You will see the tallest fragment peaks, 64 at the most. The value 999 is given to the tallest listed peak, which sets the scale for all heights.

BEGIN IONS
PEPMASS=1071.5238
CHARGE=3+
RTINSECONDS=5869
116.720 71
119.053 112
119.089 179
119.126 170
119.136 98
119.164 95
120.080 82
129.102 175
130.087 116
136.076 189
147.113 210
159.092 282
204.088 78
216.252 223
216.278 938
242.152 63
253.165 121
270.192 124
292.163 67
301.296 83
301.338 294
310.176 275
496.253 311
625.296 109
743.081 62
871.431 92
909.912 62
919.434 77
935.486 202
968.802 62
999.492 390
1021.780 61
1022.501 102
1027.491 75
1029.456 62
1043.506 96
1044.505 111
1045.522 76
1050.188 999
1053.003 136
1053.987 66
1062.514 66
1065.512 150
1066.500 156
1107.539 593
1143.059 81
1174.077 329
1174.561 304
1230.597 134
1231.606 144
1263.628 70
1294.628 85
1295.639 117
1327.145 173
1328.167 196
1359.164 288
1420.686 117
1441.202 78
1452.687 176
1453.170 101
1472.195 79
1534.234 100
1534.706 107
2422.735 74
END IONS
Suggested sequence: LRPEM[+15.9949]LQDLRENTEFSELELQEWYK
Probability: 0.90
Chemical formula: C142H218N36O47S; Calculated monoisotopic mass: 3211.5496 Da; Precursor mass error: -0.0 ppm; Intensity explained: 49%; Cleavages seen: 10 of 24; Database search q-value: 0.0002; Taxon: Mus musculus; Residues the ladder does not order: L1-R2, P3-D8, L9-E14, F15-E17, L18-E19
What each peak is:
120.080	imm(F)
129.102	y1-18
130.087	y1-17
136.076	imm(Y)
147.113	y1
159.092	imm(W)
253.165	b2-17
270.192	b2
292.163	y2-18
310.176	y2
496.253	y3
625.296	y4
871.431	b14^2
999.492	b8
1050.188	p-64^3
1053.003	b17^2
1065.512	p-18^3
1107.539	y17^2
1174.077	b19^2
1230.597	b20^2
1294.628	b21^2
1359.164	b22^2
1472.195	y23^2

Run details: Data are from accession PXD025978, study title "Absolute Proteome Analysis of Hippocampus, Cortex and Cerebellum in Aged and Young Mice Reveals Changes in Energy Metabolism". The sample was sourced from Mus musculus. Recorded for this sample: strain: C57BL/10J; extract: SDS lysate, MED FASP LysC and trypsin digest. Protease for the digest: trypsin. Instrument and fragmentation method: Q Exactive HF, HCD.